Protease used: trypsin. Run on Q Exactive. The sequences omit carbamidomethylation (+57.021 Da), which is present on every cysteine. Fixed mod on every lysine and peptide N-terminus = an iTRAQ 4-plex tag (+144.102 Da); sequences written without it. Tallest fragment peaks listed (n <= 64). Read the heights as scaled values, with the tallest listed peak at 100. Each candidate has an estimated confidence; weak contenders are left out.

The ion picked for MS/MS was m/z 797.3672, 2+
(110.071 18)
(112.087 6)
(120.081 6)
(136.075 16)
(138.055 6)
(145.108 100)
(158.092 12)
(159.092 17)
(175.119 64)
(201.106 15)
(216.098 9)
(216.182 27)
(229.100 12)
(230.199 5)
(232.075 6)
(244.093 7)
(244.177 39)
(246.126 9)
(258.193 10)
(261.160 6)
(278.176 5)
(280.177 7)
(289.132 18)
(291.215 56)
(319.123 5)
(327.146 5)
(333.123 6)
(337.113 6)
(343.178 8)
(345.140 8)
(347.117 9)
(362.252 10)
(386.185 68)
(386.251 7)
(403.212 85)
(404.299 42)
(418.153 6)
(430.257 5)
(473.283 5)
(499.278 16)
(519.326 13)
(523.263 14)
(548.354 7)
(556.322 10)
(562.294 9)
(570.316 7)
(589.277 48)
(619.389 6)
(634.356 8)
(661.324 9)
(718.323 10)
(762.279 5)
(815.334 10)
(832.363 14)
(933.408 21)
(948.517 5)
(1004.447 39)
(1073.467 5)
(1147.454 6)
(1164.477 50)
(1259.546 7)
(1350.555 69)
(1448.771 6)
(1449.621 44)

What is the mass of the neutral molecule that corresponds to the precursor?
A neutral mass of 1592.720 Da follows from (m/z − 1.00728) × 2.

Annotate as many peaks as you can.
112.087 = imm(R-NH3) | 145.108 = whole tag | 158.092 = y1-NH3 | 159.092 = imm(W) | 175.119 = y1 | 201.106 = int(PM-CO) | 216.098 = int(TN) | 216.182 = a1 | 229.100 = int(PM) | 232.075 = int(CA) | 244.093 = int(NE) | 244.177 = b1 | 289.132 = y2-NH3 | 319.123 = int(WC-CO) | 333.123 = int(CAT) | 345.140 = int(TNE) | 347.117 = int(WC) | 386.185 = y3-NH3 | 403.212 = y3 | 418.153 = int(WCA) | 430.257 = b2 | 562.294 = a3 | 589.277 = y5 | 661.324 = b4 | 718.323 = y6 | 815.334 = y7-NH3 | 832.363 = y7 | 933.408 = y8 | 1004.447 = y9 | 1147.454 = y10-NH3 | 1164.477 = y10 | 1350.555 = y11

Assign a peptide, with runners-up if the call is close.
VWCATNEGEPMR, probability 99%

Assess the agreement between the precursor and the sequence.
The m/z calculates to 797.3671, so the error is +0.1 ppm.

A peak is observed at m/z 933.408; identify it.
The identity of the m/z 933.408 peak is y8: the last 8 residues (TNEGEPMR), charge 1+.

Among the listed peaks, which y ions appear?
y1, y3, y5, y6, y7, y8, y9, y10 and y11.

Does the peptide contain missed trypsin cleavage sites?
Missed cleavages: none.